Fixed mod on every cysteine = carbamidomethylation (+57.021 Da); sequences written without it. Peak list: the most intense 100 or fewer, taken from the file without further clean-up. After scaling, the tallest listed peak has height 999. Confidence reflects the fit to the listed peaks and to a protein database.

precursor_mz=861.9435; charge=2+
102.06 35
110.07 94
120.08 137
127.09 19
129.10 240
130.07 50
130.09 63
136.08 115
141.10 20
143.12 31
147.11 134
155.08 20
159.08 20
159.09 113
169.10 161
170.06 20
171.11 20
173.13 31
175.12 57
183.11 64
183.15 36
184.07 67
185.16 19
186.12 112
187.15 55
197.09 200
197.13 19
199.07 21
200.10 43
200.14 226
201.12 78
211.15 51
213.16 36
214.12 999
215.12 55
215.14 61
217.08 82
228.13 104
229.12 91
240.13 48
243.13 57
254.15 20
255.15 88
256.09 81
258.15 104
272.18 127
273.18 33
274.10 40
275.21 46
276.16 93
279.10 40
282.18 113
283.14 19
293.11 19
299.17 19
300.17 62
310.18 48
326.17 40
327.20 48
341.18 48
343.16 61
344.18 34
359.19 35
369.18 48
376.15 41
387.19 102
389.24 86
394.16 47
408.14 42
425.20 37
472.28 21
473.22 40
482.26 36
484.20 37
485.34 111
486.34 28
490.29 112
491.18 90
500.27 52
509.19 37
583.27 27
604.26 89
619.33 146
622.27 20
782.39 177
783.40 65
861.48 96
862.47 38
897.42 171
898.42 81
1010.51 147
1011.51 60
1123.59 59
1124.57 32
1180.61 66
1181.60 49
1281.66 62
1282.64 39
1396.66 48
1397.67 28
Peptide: unknown

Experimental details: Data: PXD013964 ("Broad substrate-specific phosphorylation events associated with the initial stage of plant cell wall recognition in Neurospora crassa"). Biological source: Neurospora crassa. Proteins were proteolysed with trypsin. Recorded on Q Exactive.